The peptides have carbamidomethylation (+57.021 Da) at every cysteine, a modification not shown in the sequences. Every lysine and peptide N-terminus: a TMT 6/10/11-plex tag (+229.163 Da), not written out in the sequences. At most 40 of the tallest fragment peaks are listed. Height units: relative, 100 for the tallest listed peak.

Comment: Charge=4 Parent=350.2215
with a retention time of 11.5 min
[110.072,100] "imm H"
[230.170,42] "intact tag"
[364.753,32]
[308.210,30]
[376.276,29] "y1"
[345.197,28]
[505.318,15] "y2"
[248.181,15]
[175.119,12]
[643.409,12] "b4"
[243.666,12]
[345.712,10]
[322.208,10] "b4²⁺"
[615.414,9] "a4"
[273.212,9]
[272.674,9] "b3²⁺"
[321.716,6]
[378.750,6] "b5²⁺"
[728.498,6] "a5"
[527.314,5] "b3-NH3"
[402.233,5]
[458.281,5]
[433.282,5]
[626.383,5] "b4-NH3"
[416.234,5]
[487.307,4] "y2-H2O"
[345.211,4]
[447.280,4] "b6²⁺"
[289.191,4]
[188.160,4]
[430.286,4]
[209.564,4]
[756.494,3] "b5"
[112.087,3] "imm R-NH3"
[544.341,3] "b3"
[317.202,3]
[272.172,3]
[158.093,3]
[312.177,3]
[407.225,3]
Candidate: RTGVIHEK, 0.99
PTMs: only the fixed ones | Molecular formula: C56[13C]8H110N16[15N]2O16 | Theoretical neutral mass: 1396.8556 Da | Mass error: +0.9 ppm | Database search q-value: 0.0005 | Protein: Protein PRRC1 (PRRC1, Q96M27) | Location: 318-325 | Protein's organism: Homo sapiens | Precursor neutral mass: 1396.857 Da

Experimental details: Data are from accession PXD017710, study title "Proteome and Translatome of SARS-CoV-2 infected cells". The material is from Homo sapiens. Human cells were infected with SARS-CoV-2 and their proteome and translatome were profiled at 2, 6, 10 and 24 hours after infection. Samples were multiplexed with TMT labelling, with a bridge channel of control sample, and the pooled multiplex was fractionated by high-pH reversed-phase chromatography. Recorded for this sample: run type: fraction series; material: cells; fraction: 5. Protein cleavage by trypsin. Mass spectrometer Q Exactive HF, fragmentation HCD.